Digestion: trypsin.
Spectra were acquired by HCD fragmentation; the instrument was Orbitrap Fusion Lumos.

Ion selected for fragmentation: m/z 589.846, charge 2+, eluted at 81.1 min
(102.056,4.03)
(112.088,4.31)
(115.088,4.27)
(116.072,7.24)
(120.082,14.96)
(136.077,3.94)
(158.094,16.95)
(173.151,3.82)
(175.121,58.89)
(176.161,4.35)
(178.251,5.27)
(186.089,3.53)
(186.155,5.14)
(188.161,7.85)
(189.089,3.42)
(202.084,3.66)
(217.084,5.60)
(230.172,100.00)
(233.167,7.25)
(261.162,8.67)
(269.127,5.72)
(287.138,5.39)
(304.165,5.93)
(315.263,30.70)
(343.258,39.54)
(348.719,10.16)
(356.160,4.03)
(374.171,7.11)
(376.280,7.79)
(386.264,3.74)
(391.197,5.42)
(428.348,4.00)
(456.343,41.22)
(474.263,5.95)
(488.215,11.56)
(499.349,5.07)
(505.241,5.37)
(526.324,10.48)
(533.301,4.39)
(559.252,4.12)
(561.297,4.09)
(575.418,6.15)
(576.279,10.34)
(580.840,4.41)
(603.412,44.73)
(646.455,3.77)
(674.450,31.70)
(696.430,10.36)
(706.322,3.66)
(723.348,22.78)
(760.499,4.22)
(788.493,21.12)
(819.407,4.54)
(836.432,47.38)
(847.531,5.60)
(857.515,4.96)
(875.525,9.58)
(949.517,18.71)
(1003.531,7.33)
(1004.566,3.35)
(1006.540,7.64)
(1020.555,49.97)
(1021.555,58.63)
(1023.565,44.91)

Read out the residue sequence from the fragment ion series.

The precursor ion at m/z 589.846 carries charge 2+, so its neutral mass is 1177.677 Da.

The y-ion series, read from the C-terminus, with a start of 19.018 (water plus a proton):
y1 175.121: +156.103 = R
y2 304.165: +129.044 = E
y3 391.197: +87.032 = S
y4 505.241: +114.044 = N
y5 576.279: +71.038 = A
y6 723.348: +147.069 = F
y7 836.432: +113.084 = L/I
MH+ - last y ion: 342.25 = L/I with the terminal +229.16

Reading the b ions from the N-terminus, with a proton (1.007) as the start:
b1 343.258: +342.251 = L/I with the terminal +229.16
b2 456.343: +113.085 = L/I
b3 603.412: +147.069 = F
b4 674.450: +71.038 = A
b5 788.493: +114.043 = N
b6 875.525: +87.032 = S
b7 1004.566: +129.041 = E
Step from the final b ion to the whole peptide (MH+ - H2O): 156.11 = R

We match the spectrum to [+229.1629]-ILFANSER, calculated mass 1177.666 Da. The masses do not tell L from I, so that choice is not read from the ladders.

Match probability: 99%
Fragment annotation:
cleaved tag: 230.172
y(1): 175.121
y(7): 836.432
b(3): 603.412
b(2): 456.343
b(1): 343.258
b(4): 674.450
a(1): 315.263
y(6): 723.348
b(5): 788.493
y(1)-NH3: 158.094
F immonium: 120.082
y(4)-NH3: 488.215
y(5): 576.279
b(6): 875.525
int(LF): 261.162
int(LF-CO): 233.167
y(3)-NH3: 374.171
a(3): 575.418
y(2): 304.165
int(SE): 217.084
a(6): 847.531
y(3): 391.197
y(2)-NH3: 287.138
y(4): 505.241
b(6)-H2O: 857.515
y(7)-NH3: 819.407
p-H2O++: 580.840
R-NH3 immonium: 112.088
a(5): 760.499
y(5)-NH3: 559.252
E immonium: 102.056
a(2): 428.348
a(4): 646.455
int(NS): 202.084
y(6)-NH3: 706.322
int(AN): 186.089
int(SE-CO): 189.089
b(7): 1004.566